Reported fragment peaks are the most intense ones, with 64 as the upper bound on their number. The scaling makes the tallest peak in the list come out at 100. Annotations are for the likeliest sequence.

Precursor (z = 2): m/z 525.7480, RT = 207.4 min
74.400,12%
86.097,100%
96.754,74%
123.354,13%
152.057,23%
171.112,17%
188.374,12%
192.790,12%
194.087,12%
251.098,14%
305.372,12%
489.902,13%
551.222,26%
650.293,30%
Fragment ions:
* 551.222 = y4
* 650.293 = y5 +V
* 171.112 = b2 +IG
* 86.097 = imm(L/I)
Rank 1: IGTEVESC(cam)R
P(correct): 90%
PTMs: carbamidomethylation on C8
Chemical formula: C41H71N13O17S
Precursor mass error: +0.3 ppm
Explained intensity: 47%
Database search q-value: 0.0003
Protein match: Transmembrane 9 superfamily member (TRIADDRAFT_23833, B3RUA1)
Position in protein: 37-45
Neutral mass: 1049.481 Da
Order not shown by the fragments: I1-G2, T3-E4, E6-R9

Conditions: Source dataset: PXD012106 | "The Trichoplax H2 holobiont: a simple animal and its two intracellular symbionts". The sample was sourced from Trichoplax sp. H2. Sample details: material: whole animals. Proteins were cut into peptides with trypsin. Acquisition: HCD on Q Exactive.